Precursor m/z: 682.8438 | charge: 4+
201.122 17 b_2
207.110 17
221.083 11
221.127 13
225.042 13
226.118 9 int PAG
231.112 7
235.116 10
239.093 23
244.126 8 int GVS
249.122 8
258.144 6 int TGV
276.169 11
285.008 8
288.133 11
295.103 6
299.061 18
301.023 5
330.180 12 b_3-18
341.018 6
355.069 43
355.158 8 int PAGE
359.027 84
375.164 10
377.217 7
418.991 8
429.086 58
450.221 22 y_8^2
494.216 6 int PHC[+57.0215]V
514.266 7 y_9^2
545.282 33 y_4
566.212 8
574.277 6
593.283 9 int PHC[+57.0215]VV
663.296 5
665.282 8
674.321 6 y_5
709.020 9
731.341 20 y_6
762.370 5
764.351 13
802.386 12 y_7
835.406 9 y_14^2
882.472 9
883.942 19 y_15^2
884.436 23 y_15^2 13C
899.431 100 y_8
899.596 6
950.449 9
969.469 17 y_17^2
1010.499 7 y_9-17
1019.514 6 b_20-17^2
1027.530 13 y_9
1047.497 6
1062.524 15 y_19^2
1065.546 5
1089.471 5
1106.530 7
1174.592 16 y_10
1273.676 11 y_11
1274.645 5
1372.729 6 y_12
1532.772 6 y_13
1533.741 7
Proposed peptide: LSFTGVSVGNPHC[+57.0215]VVFKPAGEPWSR
Probability correct: 99%
Modifications: carbamidomethylation on C13
Formula: C124H186N34O34S
Monoisotopic mass: 2727.3591 Da
Share of listed intensity explained: 46%
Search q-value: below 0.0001
Organism: Nitrospira moscoviensis

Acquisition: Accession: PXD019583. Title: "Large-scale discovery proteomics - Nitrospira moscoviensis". Sample organism: Nitrospira moscoviensis. Protease used: trypsin. Acquisition instrument: Q Exactive.